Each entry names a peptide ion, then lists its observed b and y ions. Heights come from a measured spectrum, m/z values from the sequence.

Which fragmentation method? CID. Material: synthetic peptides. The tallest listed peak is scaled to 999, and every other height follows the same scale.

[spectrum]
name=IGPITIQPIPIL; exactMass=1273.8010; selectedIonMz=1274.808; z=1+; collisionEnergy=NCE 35
#mz	RA	Ion
482.297	30	b5
552.376	80	y5
595.381	50	b6
680.434	210	y6
723.440	290	b7
793.518	20	y7
820.493	80	b8
894.566	30	y8
933.577	999	b9
1030.630	30	b10
1104.703	100	y10
1143.714	539	b11
1161.724	30	y11

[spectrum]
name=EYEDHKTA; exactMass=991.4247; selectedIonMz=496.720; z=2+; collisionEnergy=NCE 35
#mz	RA	Ion
191.103	195	y2
286.145	49	y5++
293.113	122	b2
319.198	171	y3
350.667	85	y6++
401.672	110	b6++
422.156	122	b3
432.198	402	y7++
452.196	999	b7++
456.257	341	y4
571.283	183	y5
674.242	24	b5
700.326	329	y6
802.337	329	b6
863.389	12	y7

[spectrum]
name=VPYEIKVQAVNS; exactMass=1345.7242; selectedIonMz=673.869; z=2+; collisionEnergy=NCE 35
#mz	RA	Ion
197.128	31	b2
220.093	172	y2
319.161	62	y3
360.192	78	b3
373.214	31	y7++
390.198	219	y4
429.756	47	y8++
479.274	94	b8++
489.234	234	b4
494.277	16	y9++
514.792	234	b9++
518.257	125	y5
564.327	515	b10++
575.809	140	y10++
602.318	546	b5
617.325	156	y6
621.348	796	b11++
624.335	999	y11++
730.413	156	b6
745.420	375	y7
829.482	187	b7
858.504	484	y8
957.540	390	b8
987.547	281	y9
1028.578	453	b9
1127.646	968	b10
1150.610	437	y10
1247.663	31	y11

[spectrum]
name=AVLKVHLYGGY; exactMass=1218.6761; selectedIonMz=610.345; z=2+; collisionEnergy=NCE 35
#mz	RA	Ion
182.081	50	y1
239.103	140	y2
284.197	90	b3
296.124	140	y3
324.713	40	b6++
355.169	90	y6++
381.255	80	b7++
412.292	80	b4
459.187	450	y4
462.787	130	b8++
468.751	70	y8++
491.298	240	b9++
511.360	250	b5
519.808	300	b10++
525.293	999	y9++
572.271	340	y5
574.827	100	y10++
648.419	490	b6
709.330	430	y6
761.503	759	b7
808.399	450	y7
924.567	390	b8
936.494	390	y8
981.588	40	b9
1038.609	40	b10
1049.578	519	y9

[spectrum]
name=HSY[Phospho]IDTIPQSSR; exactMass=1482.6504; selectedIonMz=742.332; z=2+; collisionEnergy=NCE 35
#mz	RA	Ion
225.098	20	b2
262.151	10	y2
349.183	20	y3
468.128	60	b3
477.242	30	y4
504.215	10	b8++
574.294	999	y5
581.212	60	b4
611.761	20	b10++
630.287	50	y10++
655.277	20	b11++
673.803	20	y11++
687.378	100	y6
696.239	200	b5
788.426	230	y7
797.287	60	b6
903.453	110	y8
910.371	290	b7
1016.537	70	y9
1135.482	20	b9
1259.567	100	y10
1309.546	10	b11
1346.599	70	y11